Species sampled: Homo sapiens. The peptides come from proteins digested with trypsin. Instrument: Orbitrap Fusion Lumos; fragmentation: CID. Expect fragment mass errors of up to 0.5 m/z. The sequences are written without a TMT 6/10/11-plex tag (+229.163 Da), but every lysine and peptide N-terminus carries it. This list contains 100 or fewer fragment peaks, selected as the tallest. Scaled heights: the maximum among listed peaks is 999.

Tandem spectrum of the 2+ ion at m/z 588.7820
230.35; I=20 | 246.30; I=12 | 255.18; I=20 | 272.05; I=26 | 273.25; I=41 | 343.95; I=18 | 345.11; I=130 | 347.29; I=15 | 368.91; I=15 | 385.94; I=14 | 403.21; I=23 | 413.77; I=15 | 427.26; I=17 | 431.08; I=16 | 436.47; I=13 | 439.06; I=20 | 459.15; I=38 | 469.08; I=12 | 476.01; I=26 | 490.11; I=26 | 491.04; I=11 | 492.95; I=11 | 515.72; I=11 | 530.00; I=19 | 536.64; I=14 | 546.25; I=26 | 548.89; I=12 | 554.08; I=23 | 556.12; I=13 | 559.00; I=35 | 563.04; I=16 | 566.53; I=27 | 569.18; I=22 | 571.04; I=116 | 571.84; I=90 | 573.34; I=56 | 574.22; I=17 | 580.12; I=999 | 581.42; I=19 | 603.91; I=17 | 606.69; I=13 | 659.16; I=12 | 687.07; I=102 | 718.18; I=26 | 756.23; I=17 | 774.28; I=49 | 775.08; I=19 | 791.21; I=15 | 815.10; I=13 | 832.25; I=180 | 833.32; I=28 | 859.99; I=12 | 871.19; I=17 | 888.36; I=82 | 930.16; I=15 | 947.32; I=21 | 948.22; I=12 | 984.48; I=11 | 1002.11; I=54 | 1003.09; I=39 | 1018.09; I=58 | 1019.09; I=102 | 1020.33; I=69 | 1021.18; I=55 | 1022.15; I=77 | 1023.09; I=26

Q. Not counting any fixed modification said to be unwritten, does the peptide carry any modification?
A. No, none.

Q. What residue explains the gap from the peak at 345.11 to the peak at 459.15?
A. It works out to 114.04, which fits asparagine (N) (residue mass 114.04).

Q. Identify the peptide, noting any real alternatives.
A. DNNNSNNR, probability 99%

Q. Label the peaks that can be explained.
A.
580.12 → parent-H2O^2
832.25 → y(7)
345.11 → b(1)
687.07 → b(4)
888.36 → b(6)
573.34 → b(3)
774.28 → b(5)
459.15 → b(2)
833.32 → y(7) isotope
490.11 → y(4)
272.05 → y(2)-NH3
718.18 → y(6)
403.21 → y(3)
574.22 → b(3) isotope
491.04 → y(4) isotope